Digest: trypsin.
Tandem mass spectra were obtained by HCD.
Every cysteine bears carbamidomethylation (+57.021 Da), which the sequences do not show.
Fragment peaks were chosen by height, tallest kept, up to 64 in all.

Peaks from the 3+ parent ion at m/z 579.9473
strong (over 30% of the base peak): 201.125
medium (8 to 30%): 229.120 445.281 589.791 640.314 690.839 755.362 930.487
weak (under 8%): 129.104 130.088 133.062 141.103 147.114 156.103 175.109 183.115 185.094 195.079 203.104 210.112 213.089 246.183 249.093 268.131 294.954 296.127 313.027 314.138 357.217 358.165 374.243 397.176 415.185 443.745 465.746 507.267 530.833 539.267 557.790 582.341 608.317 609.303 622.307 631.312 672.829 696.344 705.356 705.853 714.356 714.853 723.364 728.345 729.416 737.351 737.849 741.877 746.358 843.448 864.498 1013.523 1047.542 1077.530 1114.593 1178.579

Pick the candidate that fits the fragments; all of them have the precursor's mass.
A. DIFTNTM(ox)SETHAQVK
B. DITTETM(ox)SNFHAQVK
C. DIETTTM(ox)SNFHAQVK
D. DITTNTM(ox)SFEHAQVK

C.

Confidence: confident, 99%
Identified fragments: y_1-H2O+ at 129.104 | y_1-NH3+ at 130.088 | y_1+ at 147.114 | int(TT-CO) at 175.109 | int(TT-H2O) at 185.094 | a_2+ at 201.125 | int(TT) at 203.104 | b_2+ at 229.120 | y_2+ at 246.183 | int(TM(ox)) at 249.093 | y_3-NH3+ at 357.217 | b_3+ at 358.165 | y_3+ at 374.243 | y_4+ at 445.281 | y_8++ at 465.746 | y_9-CH4SO++ at 507.267 | y_9++ at 539.267 | y_10-CH4SO++ at 557.790 | y_5+ at 582.341 | y_10++ at 589.791 | y_11-CH4SO++ at 608.317 | y_11-H2O++ at 631.312 | y_11++ at 640.314 | y_12++ at 690.839 | y_13-CH4SO++ at 723.364 | y_6+ at 729.416 | y_13-H2O++ at 746.358 | y_13++ at 755.362 | y_7+ at 843.448 | y_8+ at 930.487 | y_9-CH4SO+ at 1013.523 | y_9+ at 1077.530 | y_10+ at 1178.579